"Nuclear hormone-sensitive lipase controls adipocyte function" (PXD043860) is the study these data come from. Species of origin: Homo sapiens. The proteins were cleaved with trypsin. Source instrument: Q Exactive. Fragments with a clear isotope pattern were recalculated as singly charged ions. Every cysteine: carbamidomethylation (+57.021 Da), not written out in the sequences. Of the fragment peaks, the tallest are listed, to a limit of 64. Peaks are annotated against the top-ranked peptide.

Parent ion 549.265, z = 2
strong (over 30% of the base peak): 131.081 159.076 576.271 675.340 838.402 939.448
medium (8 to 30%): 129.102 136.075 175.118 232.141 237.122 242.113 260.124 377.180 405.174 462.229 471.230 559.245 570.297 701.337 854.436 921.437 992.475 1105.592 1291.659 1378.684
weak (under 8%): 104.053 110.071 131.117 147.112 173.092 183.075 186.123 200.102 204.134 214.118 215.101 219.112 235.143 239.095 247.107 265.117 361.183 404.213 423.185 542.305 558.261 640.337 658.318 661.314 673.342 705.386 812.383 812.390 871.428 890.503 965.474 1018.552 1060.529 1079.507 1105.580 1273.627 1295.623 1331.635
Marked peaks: 131.081 (a2), 136.075 (immonium Y), 159.076 (b2), 173.092 (AT internal), 175.118 (y1), 186.123 (VN-CO internal), 214.118 (VN internal), 232.141 (y2), 237.122 (TY-CO internal), 242.113 (b3-H2O), 247.107 (TY-H2O internal), 260.124 (b3), 265.117 (TY internal), 361.183 (y3), 377.180 (YVN internal), 405.174 (b4-H2O), 423.185 (b4), 462.229 (y4), 558.261 (y5-H2O), 559.245 (y5-NH3), 576.271 (y5), 658.318 (y6-NH3), 675.340 (y6), 838.402 (y7), 921.437 (y8-H2O), 939.448 (y8), 992.475 (y9-H2O)
Sequences that fit:
#1 SATYVNTEGR (confident)
Modifications: none
Intensity explained: 67%
Bond coverage: 8 of 9
From protein: NADH-ubiquinone oxidoreductase 75 kDa subunit, mitochondrial (NDUFS1, P28331)
Species: Homo sapiens
Measured neutral mass: 1096.515 Da
Residues whose order the peaks leave open: S1-A2